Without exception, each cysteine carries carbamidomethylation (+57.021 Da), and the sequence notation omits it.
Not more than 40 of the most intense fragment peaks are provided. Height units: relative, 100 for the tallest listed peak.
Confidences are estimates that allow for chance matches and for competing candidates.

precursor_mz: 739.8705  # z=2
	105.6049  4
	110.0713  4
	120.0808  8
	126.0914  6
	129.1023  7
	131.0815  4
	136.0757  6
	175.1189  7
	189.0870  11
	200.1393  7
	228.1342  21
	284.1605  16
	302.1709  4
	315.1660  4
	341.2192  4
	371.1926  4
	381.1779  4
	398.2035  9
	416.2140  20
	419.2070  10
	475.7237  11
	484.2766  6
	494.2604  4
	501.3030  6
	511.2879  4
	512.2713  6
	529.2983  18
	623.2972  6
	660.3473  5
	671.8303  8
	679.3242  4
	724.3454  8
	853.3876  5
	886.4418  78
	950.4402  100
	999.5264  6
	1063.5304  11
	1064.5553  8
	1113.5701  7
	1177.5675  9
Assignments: 120.0808 is Imm-F, 175.1189 is y1, 189.0870 is b2, 200.1393 is int LN-CO, 228.1342 is int LN, 284.1605 is b3-H2O, 302.1709 is b3, 341.2192 is int LNL, 398.2035 is b4-H2O, 416.2140 is b4, 419.2070 is y3, 475.7237 is y8^2+, 501.3030 is a5, 511.2879 is b5-H2O, 512.2713 is b5-NH3, 529.2983 is b5, 623.2972 is y5, 660.3473 is y6-CH4SO, 724.3454 is y6, 853.3876 is y7, 886.4418 is y8-CH4SO, 950.4402 is y8, 999.5264 is y9-CH4SO, 1063.5304 is y9, 1113.5701 is y10-CH4SO, 1177.5675 is y10
Best candidate: STLNLPETGFPM(ox)R
Probability: 99%
Other possibilities: -
PTMs: oxidation on M12; Chemical formula: C64H103N17O21S; Monoisotopic mass: 1477.7235 Da; Error: +2.0 ppm; Intensity explained: 85%; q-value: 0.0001; Precursor neutral mass: 1477.726 Da

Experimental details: The digest was prepared with trypsin. The measurements used Orbitrap Exploris 480 as the mass spectrometer and HCD for fragmentation.